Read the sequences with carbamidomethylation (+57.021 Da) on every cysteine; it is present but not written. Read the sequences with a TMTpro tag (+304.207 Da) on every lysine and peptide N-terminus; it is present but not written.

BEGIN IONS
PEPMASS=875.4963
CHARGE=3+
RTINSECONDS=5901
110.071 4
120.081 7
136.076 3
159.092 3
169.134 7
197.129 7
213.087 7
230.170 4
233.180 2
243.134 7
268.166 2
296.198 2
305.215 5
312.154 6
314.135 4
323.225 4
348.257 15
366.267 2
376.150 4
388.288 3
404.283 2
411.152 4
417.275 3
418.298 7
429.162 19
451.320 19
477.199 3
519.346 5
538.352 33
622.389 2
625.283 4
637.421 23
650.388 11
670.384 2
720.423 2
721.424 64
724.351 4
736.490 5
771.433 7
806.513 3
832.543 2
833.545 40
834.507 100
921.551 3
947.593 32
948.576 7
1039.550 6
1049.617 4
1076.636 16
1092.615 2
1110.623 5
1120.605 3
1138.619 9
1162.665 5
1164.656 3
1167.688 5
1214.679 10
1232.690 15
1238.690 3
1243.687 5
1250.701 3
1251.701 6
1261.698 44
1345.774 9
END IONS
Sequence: ITMALLESSLPDTDPVVSK 99%
Molecular formula: C104[13C]14H200N22[15N]4O37S; Order taken from the database: P11-D12
Interpreted peaks: 451.32 is y1, 538.35 is y2, 637.42 is y3, 736.49 is y4, 833.55 is y5, 417.28 is y5++, 948.58 is y6, 1049.62 is y7, 1261.70 is y9, 418.30 is b1, 519.35 is b2, 650.39 is b3, 721.42 is b4, 834.51 is b5, 947.59 is b6, 1076.64 is b7, 1250.70 is b9, 1243.69 is y9-H2O, 1232.69 is b9-H2O, 1345.77 is b10-H2O, 622.39 is a3, 806.51 is a5, 169.13 is int. PV-CO, 197.13 is int. PV, 213.09 is int. PD, 243.13 is int. LE, 296.20 is int. PVV, 312.15 is int. DPV, 314.14 is int. PDT, 429.16 is int. PDTD, 625.28 is int. PDTDPV, 305.22 is tag ion

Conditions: Biological source: Rattus norvegicus. Experimental condition: material: hippocampus; time: aged (70 weeks old at start); tmt mix: ethanol gavage and water gavage rats; fraction: 8. Proteins were digested with trypsin. Data were collected on Q Exactive HF.